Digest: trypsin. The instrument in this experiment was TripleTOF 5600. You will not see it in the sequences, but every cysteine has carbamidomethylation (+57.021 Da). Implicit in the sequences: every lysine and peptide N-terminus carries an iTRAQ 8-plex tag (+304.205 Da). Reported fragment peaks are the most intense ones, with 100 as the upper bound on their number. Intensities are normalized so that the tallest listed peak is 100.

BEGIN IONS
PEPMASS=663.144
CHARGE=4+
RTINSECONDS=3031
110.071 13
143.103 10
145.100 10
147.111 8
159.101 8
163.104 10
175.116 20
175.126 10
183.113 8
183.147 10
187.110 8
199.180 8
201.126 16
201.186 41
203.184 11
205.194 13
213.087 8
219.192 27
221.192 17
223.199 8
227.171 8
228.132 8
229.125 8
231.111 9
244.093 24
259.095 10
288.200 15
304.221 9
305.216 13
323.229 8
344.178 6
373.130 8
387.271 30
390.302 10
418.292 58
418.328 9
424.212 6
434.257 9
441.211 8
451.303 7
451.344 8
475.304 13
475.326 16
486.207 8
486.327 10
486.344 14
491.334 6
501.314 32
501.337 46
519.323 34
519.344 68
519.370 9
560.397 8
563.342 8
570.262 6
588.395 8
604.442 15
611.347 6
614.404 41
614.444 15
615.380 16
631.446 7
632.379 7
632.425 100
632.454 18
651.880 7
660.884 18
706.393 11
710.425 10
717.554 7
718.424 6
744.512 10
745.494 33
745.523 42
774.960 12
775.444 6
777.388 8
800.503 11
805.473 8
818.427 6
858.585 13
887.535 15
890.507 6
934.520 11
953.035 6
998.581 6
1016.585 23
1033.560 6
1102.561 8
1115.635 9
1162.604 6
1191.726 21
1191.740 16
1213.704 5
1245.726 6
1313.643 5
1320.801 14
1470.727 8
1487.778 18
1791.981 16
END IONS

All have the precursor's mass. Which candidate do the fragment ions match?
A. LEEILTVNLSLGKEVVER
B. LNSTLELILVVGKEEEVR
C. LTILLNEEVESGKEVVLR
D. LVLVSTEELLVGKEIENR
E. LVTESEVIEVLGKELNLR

The answer is LTILLNEEVESGKEVVLR, option C. Compare the matched b and y ions: 4 for A, 3 for B, 17 for C, 2 for D and 4 for E.

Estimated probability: 0.99
Assigned peaks:
m/z 175.116: y1+
m/z 288.200: y2+
m/z 387.271: y3+
m/z 390.302: a1+
m/z 418.292: b1+
m/z 486.344: y4+
m/z 501.337: b2-H2O+
m/z 519.344: b2+
m/z 604.442: a3+
m/z 615.380: y5+
m/z 632.425: b3+
m/z 651.880: y9-H2O++
m/z 660.884: y9++
m/z 710.425: y10++
m/z 745.523: b4+
m/z 774.960: y11++
m/z 858.585: b5+
m/z 953.035: y14++
m/z 1191.740: y8+
m/z 1213.704: b8-NH3+
m/z 1320.801: y9+
m/z 1791.981: y13+